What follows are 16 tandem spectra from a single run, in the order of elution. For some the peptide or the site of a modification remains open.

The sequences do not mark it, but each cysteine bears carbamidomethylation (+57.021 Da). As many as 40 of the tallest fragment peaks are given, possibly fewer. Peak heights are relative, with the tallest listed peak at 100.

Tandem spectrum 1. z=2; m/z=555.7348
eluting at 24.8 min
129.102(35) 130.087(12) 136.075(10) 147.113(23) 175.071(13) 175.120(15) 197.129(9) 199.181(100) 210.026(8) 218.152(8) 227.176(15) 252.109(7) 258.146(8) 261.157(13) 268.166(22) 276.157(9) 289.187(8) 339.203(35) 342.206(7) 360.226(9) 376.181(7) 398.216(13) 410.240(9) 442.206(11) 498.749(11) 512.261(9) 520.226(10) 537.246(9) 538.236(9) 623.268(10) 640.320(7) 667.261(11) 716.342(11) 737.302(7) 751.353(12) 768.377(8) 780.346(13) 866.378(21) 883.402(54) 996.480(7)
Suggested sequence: DSQLM(ox)EDEK [0.99]
Calculated mass: 1109.4547 Da; Matched intensity: 23%; Order not shown by the fragments: D1-Q3, E6-D7
Assigned peaks: 129.102 y1-18 | 130.087 y1-17 | 147.113 y1 | 175.071 a2 | 258.146 y2-18 | 276.157 y2 | 520.226 y4 | 667.261 y5 | 716.342 y6-64 | 780.346 y6
Likely also present: LIDQQNHNK, 2+, precursor 555.29. Ions: 227.176 b2 | 261.157 y2 | 342.206 b3 | 398.216 y3 | 512.261 y4 | 640.320 y5 | 768.377 y6 | 883.402 y7

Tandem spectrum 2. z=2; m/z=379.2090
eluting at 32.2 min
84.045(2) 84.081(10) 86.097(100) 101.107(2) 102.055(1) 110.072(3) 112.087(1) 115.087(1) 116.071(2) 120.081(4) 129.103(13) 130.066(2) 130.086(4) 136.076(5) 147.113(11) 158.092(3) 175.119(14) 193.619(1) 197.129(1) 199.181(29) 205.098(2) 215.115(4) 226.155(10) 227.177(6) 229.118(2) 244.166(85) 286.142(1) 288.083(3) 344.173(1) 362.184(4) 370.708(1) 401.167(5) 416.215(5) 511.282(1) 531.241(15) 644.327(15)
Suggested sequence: ILDGDPK [0.99]
Calculated mass: 756.4018 Da; Matched intensity: 85%; Order not shown by the fragments: G4-D5
Assigned peaks: 84.081 Imm-K-17 | 86.097 Imm-L/I | 101.107 Imm-K | 129.103 y1-18 | 130.086 y1-17 | 147.113 y1 | 199.181 a2 | 226.155 y2-18 | 227.177 b2 | 229.118 int. LD | 244.166 y2 | 286.142 int. LDG | 288.083 int. DGD | 401.167 int. LDGD | 416.215 y4 | 531.241 y5 | 644.327 y6

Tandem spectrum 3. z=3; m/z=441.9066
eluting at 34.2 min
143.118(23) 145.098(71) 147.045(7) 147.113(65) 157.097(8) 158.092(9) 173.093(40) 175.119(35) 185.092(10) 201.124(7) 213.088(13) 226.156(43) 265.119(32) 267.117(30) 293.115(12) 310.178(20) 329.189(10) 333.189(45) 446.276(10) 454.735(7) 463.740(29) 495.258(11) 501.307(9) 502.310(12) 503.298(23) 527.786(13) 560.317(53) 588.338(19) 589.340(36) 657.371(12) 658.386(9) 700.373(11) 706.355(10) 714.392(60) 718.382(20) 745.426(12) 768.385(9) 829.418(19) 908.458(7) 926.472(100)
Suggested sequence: ATPKPDGPGGIGTR [0.99]
Calculated mass: 1322.6943 Da; Matched intensity: 64%; Order not shown by the fragments: A1-T2, G12-T13
Assigned peaks: 145.098 a2 | 158.092 y1-17 | 173.093 b2 | 175.119 y1 | 185.092 int. PD-28 | 213.088 int. PD | 226.156 int. PK | 329.189 y7(2+) | 333.189 y3 | 446.276 y4 | 454.735 y10-18(2+) | 463.740 y10(2+) | 495.258 int. PKPDG | 503.298 y5 | 527.786 y11(2+) | 560.317 y6 | 657.371 y7 | 714.392 y8 | 829.418 y9 | 908.458 y10-18 | 926.472 y10

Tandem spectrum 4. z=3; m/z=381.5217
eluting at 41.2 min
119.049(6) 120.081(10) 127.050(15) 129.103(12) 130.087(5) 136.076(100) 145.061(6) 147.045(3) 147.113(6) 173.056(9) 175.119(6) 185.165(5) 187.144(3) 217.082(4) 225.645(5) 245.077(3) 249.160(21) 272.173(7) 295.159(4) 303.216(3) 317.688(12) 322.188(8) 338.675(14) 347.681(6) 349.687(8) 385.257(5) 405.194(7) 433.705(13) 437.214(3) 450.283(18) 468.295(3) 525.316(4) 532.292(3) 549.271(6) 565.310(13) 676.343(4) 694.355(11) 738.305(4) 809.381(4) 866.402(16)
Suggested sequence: YIGDEDFRK [0.99]
Calculated mass: 1141.5404 Da; Matched intensity: 74%; Taxon: Bombyx mori; Order not shown by the fragments: Y1-I2
Assigned peaks: 120.081 Imm-F | 129.103 y1-18 | 130.087 y1-17 | 136.076 Imm-Y | 145.061 int. GD-28 | 147.113 y1 | 173.056 int. GD | 217.082 int. DE-28 | 225.645 y3(2+) | 245.077 int. DE | 249.160 a2 | 303.216 y2 | 338.675 y5-18(2+) | 347.681 y5(2+) | 405.194 y6(2+) | 433.705 y7(2+) | 450.283 y3 | 565.310 y4 | 676.343 y5-18 | 694.355 y5 | 809.381 y6 | 866.402 y7

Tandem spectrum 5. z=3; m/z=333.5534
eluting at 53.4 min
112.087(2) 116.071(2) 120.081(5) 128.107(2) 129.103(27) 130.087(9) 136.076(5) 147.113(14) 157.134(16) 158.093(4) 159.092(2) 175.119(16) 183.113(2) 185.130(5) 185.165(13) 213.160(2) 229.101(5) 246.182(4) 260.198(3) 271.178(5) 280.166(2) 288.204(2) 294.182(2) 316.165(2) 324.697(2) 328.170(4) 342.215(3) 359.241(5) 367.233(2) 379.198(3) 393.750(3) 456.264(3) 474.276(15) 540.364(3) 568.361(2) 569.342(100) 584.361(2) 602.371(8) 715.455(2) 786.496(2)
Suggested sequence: VIAIKPMVK [0.99]
Calculated mass: 997.6358 Da; Matched intensity: 35%; Taxon: Bombyx mori; Order not shown by the fragments: V1-I2, P6-M7
Assigned peaks: 129.103 y1-18 | 130.087 y1-17 | 147.113 y1 | 185.165 a2 | 213.160 b2 | 246.182 y2 | 328.170 int. PMV | 393.750 y7(2+) | 456.264 y4-18 | 474.276 y4 | 602.371 y5 | 715.455 y6 | 786.496 y7

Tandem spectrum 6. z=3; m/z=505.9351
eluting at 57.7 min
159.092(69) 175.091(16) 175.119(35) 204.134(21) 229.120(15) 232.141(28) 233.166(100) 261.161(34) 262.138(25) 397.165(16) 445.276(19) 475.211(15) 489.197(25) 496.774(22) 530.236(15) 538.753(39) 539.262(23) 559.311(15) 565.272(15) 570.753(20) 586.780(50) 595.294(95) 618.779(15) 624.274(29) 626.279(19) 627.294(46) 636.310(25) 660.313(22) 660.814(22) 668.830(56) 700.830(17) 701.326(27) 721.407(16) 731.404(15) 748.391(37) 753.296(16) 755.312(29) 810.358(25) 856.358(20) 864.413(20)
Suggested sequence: TNDKEPTWVLQGK [0.60]
Assigned peaks: 159.092 Imm-W | 204.134 y2 | 445.276 y4

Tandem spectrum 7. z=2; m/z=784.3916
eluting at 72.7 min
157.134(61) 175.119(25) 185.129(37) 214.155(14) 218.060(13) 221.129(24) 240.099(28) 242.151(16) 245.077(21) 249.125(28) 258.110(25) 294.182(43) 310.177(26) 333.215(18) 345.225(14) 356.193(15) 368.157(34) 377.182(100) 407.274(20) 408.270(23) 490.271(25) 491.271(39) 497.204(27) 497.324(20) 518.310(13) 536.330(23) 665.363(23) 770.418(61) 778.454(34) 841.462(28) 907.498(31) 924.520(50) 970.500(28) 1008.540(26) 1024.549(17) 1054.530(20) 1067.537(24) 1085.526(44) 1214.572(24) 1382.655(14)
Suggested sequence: (pyro)-QQQEFPHSIITEK [0.90]
Calculated mass: 1566.7678 Da; Matched intensity: 15%; Order not shown by the fragments: Q1-Q2, P6-K13
Assigned peaks: 240.099 b2 | 368.157 b3 | 497.204 b4 | 907.498 y8-17 | 924.520 y8

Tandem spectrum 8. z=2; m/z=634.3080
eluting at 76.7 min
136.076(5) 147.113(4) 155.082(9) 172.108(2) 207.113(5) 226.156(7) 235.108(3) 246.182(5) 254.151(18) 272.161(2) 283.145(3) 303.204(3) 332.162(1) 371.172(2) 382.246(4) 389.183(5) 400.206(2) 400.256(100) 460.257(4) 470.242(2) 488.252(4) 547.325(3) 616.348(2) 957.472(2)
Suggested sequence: YFADIAYNYK [0.60]
Assigned peaks: 136.076 Imm-Y | 147.113 y1 | 283.145 a2 | 470.242 y8-18(2+) | 957.472 y8

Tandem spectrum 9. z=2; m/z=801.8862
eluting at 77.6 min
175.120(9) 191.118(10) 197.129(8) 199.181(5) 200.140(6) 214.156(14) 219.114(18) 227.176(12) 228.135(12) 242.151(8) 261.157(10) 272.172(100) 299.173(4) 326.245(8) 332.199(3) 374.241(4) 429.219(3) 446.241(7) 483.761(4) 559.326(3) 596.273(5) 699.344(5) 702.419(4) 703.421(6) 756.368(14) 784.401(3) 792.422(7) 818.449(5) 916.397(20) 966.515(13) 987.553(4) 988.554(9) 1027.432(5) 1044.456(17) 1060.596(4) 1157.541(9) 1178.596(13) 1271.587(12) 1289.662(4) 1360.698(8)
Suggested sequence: FAINLQCGPNTDPR [0.99]
Calculated mass: 1601.7620 Da; Matched intensity: 67%; Taxon: Bombyx mori; Order not shown by the fragments: F1-A2, P9-D12
Assigned peaks: 175.120 y1 | 191.118 a2 | 200.140 int. IN-28 | 214.156 int. LQ-28 | 219.114 b2 | 228.135 int. IN | 242.151 int. LQ | 272.172 y2 | 299.173 int. AIN | 332.199 b3 | 429.219 b4-17 | 446.241 b4 | 559.326 b5 | 699.344 y6 | 756.368 y7 | 916.397 y8 | 1027.432 y9-17 | 1044.456 y9 | 1157.541 y10 | 1271.587 y11

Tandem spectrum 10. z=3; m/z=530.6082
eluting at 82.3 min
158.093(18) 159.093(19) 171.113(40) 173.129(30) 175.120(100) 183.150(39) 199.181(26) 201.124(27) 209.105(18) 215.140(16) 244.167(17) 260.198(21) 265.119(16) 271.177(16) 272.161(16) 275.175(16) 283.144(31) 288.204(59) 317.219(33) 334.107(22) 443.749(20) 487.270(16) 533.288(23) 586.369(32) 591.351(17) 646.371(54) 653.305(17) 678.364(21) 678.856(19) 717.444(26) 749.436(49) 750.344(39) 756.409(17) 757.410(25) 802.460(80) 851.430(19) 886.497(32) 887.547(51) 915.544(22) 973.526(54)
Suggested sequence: GIAM(ox)DISHYNALLR [0.99]
Calculated mass: 1588.8032 Da; Matched intensity: 38%; Taxon: Bombyx mori; Order not shown by the fragments: G1-I2, A3-I6, N10-L12
Assigned peaks: 158.093 y1-17 | 171.113 b2 | 175.120 y1 | 271.177 y2-17 | 288.204 y2 | 334.107 int. AM(ox)D | 443.749 y7(2+) | 487.270 y8(2+) | 586.369 y5 | 749.436 y6 | 886.497 y7 | 973.526 y8

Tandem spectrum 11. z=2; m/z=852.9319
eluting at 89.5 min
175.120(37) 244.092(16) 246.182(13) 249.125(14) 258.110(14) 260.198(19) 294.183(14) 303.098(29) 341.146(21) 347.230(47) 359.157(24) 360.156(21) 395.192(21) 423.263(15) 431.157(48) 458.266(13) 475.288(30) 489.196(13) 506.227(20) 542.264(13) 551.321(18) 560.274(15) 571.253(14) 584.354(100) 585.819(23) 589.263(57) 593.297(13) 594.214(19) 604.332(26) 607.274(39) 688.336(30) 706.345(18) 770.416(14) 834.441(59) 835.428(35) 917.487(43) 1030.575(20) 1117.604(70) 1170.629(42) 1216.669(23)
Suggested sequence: ASSDGAVSIFADPNVVR [0.90]
Calculated mass: 1703.8479 Da; Matched intensity: 30%; Taxon: Bombyx mori; Order not shown by the fragments: A1-A6, A11-D12, P13-V16
Assigned peaks: 175.120 y1 | 244.092 int. DGA | 489.196 b6 | 584.354 y5 | 770.416 y7 | 917.487 y8 | 1030.575 y9 | 1117.604 y10 | 1216.669 y11

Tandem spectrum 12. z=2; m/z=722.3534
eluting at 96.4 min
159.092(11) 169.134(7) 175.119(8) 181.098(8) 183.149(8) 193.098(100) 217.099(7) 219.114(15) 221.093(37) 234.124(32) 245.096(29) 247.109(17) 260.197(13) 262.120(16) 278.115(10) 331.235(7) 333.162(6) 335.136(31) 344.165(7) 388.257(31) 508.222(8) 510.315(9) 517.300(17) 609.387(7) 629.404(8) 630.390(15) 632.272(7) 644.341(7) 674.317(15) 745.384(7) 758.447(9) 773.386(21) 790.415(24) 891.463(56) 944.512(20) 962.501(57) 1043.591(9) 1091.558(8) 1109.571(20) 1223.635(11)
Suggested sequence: GYNFATCLEGALK [0.99]
Calculated mass: 1442.6864 Da; Matched intensity: 69%; Taxon: Bombyx mori; Order not shown by the fragments: G1-Y2, L12-K13
Assigned peaks: 193.098 a2 | 219.114 int. FA | 221.093 b2 | 234.124 int. NF-28 | 260.197 y2 | 262.120 int. NF | 278.115 int. YN | 331.235 y3 | 335.136 b3 | 388.257 y4 | 517.300 y5 | 630.390 y6 | 773.386 y7-17 | 790.415 y7 | 891.463 y8 | 962.501 y9 | 1091.558 y10-18 | 1109.571 y10

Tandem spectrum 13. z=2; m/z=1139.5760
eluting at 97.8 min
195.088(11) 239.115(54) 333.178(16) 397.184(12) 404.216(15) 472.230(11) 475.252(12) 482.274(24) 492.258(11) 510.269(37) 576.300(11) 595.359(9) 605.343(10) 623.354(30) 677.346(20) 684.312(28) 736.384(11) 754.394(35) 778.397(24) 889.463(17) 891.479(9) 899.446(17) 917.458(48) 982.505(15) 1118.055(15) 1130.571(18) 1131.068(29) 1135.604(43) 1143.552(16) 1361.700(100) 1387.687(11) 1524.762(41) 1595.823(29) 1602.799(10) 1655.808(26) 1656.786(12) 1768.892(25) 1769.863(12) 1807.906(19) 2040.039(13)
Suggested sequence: HTTGILMYPEPFITTTAAGEK [0.99]
Calculated mass: 2277.1351 Da; Matched intensity: 82%; Taxon: Bombyx mori; Order not shown by the fragments: H1-T2, T3-G4, P9-E10, P11-F12, G19-K21
Assigned peaks: 239.115 b2 | 333.178 y3 | 397.184 b4 | 404.216 y4 | 475.252 y5 | 482.274 a5 | 492.258 b5-18 | 510.269 b5 | 576.300 y6 | 595.359 a6 | 605.343 b6-18 | 623.354 b6 | 677.346 y7 | 736.384 b7-18 | 754.394 b7 | 778.397 y8 | 889.463 a8 | 891.479 y9 | 899.446 b8-18 | 917.458 b8 | 1130.571 precursor-18(2+) | 1131.068 precursor-17(2+) | 1135.604 y11 | 1143.552 b10 | 1361.700 y13 | 1387.687 b12 | 1524.762 y14 | 1655.808 y15 | 1768.892 y16 | 2040.039 y19
Likely also present: WERPDTNLYLVTNPFGGGSR, 2+, precursor 1140.07. Ions: 472.230 b3 | 684.312 b5 | 1595.823 y15 | 1602.799 b13 | 1807.906 y17

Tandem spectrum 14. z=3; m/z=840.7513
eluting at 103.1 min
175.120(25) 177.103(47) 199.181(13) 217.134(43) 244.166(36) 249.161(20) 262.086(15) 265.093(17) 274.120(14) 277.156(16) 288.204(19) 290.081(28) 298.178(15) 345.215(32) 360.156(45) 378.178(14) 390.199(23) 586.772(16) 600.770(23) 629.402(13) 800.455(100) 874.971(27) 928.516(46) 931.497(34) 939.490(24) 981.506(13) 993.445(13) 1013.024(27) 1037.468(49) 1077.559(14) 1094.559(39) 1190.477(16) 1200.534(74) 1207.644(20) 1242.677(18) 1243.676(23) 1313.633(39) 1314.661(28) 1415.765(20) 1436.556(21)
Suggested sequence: LQGAAHGDDTAYIIYMPSLINEK [0.90]
Calculated mass: 2519.2366 Da; Matched intensity: 34%; Order not shown by the fragments: L1-A11, P17-I20, N21-K23
Assigned peaks: 298.178 int. PSL | 390.199 y3 | 600.770 b12(2+) | 800.455 y7 | 931.497 y8 | 1037.468 b11 | 1094.559 y9 | 1200.534 b12 | 1207.644 y10

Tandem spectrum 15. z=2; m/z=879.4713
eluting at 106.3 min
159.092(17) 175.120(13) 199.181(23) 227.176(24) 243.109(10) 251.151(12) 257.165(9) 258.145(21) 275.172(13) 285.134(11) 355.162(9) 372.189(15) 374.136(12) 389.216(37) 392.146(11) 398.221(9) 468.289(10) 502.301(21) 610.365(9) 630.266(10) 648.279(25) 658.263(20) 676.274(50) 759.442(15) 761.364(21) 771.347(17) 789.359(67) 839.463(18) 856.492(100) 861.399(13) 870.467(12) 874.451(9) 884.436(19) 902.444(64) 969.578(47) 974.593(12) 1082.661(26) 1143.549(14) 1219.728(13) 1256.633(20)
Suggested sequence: EFDFHLLPSGIINQK [0.90]
Calculated mass: 1756.9148 Da; Matched intensity: 89%; Taxon: Bombyx mori; Order not shown by the fragments: E1-D3, S9-G10, Q14-K15
Assigned peaks: 199.181 int. LL-28 | 227.176 int. LL | 243.109 int. NQ | 251.151 int. HL | 258.145 y2-17 | 275.172 y2 | 285.134 int. FH | 372.189 y3-17 | 374.136 b3-18 | 389.216 y3 | 392.146 b3 | 398.221 int. FHL | 502.301 y4 | 610.365 y11(2+) | 648.279 a5 | 658.263 b5-18 | 676.274 b5 | 759.442 y7 | 761.364 a6 | 771.347 b6-18 | 789.359 b6 | 839.463 y8-17 | 856.492 y8 | 870.467 precursor-18(2+) | 874.451 a7 | 884.436 b7-18 | 902.444 b7 | 969.578 y9 | 1082.661 y10 | 1143.549 b10 | 1219.728 y11 | 1256.633 b11

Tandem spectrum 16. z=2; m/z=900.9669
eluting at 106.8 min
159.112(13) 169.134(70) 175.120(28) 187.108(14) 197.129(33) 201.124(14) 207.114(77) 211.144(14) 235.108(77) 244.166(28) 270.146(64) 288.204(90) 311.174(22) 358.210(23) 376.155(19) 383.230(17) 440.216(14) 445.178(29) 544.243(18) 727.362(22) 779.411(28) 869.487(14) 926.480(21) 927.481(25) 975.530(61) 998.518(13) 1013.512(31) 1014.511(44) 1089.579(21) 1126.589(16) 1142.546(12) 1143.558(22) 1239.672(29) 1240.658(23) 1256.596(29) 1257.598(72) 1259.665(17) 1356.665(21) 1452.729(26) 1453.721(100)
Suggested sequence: DLM(ox)SVLQEANQVVNPK [0.90]
Calculated mass: 1799.9087 Da; Matched intensity: 15%; Order not shown by the fragments: D1-M3, S4-V5, Q7-E8, A9-V13, P15-K16
Assigned peaks: 201.124 a2 | 244.166 y2 | 358.210 y3 | 376.155 b3 | 445.178 b4-18 | 544.243 b5-18 | 869.487 y8 | 1126.589 y10 | 1239.672 y11
Likely also present: AYLPVNESFGFTADLR, 2+, precursor 900.46. Ions: 175.120 y1 | 235.108 b2 | 288.204 y2 | 779.411 y7 | 926.480 y8 | 1013.512 y9 | 1142.546 y10 | 1256.596 y11

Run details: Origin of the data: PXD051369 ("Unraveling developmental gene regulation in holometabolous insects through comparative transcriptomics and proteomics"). The specimen is from Bombyx mori. Recorded for this sample: material: whole animal; time: pupa, day 3 post-pupation; stage: pupa. Protein digestion was performed with trypsin. The measurements used Orbitrap Exploris 480 as the mass spectrometer and HCD for fragmentation.